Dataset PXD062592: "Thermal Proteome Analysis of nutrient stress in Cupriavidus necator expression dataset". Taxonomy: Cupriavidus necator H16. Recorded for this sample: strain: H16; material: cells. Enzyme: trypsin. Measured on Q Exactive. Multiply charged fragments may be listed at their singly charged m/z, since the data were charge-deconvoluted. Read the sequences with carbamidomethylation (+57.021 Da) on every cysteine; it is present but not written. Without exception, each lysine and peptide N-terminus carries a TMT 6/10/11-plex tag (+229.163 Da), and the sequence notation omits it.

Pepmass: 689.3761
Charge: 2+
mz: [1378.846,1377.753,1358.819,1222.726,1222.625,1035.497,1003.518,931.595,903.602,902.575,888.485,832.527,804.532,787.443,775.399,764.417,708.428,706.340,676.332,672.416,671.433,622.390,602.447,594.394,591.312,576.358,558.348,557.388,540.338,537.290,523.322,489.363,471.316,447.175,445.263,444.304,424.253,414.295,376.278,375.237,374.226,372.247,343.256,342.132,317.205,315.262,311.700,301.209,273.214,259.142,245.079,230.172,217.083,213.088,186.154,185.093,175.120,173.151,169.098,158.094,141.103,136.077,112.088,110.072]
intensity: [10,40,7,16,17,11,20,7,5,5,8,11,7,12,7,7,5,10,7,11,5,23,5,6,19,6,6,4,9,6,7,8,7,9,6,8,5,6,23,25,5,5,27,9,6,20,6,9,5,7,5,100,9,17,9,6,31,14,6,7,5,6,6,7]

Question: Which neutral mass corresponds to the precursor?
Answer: Evaluating 2 × (m/z − 1.00728) gives 1376.738 Da.

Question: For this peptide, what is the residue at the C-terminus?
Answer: Residue: arginine (R).

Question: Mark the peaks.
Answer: [(175.120, "y1 +R"), (375.237, "y3 +VT"), (591.312, "y5 +TD"), (706.340, "y6 +D"), (1035.497, "y9 +TID"), (343.256, "b1 +I"), (444.304, "b2 +T"), (557.388, "b3 +I"), (672.416, "b4 +D"), (787.443, "b5 +D"), (888.485, "b6 +T"), (1003.518, "b7 +D"), (158.094, "y1-NH3"), (259.142, "y2-NH3"), (315.262, "a1"), (1377.753, "parent"), (112.088, "Imm-R-NH3"), (230.172, "cleaved tag")]

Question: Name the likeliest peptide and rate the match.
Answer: ITIDDTDVTR
Match confidence: near certain
Close rivals: -

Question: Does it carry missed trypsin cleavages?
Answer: No, none.